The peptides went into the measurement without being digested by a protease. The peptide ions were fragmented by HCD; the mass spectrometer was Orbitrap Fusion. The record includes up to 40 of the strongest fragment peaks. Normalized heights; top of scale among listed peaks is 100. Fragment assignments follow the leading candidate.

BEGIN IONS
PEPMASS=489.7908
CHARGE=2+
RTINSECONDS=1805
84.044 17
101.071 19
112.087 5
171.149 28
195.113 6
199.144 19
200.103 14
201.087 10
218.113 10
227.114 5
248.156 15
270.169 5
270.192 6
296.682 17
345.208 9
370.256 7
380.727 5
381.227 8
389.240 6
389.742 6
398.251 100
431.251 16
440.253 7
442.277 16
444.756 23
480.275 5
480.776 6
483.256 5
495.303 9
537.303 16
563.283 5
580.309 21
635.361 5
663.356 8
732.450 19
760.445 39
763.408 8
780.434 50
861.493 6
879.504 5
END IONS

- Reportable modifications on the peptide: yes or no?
  No, none to report.

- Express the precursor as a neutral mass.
  Applying (m/z − 1.00728) × 2 yields 977.567 Da.

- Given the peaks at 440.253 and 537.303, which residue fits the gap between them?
  It works out to 97.050, which fits proline (P) (residue mass 97.053).

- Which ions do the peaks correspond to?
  {"immonium Q-NH3": 84.044, "immonium Q": 101.071, "immonium R-NH3": 112.087, "a2": 171.149, "b2": 199.144, "b5++": 270.169, "b8++": 431.251, "y4": 440.253, "b4": 442.277, "y5": 537.303, "y7-NH3": 763.408, "y7": 780.434, "b8": 861.493, "y8": 879.504}

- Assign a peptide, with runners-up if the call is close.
  #1 VVSRPPPQV (prob. 99%)
Likely interfering peptide: RLQPPPAQA, charge 2, m/z 489.28; its peaks: y2 218.113, b2 270.192, b3 398.251, y5 483.256, b4 495.303, y6 580.309, b7 760.445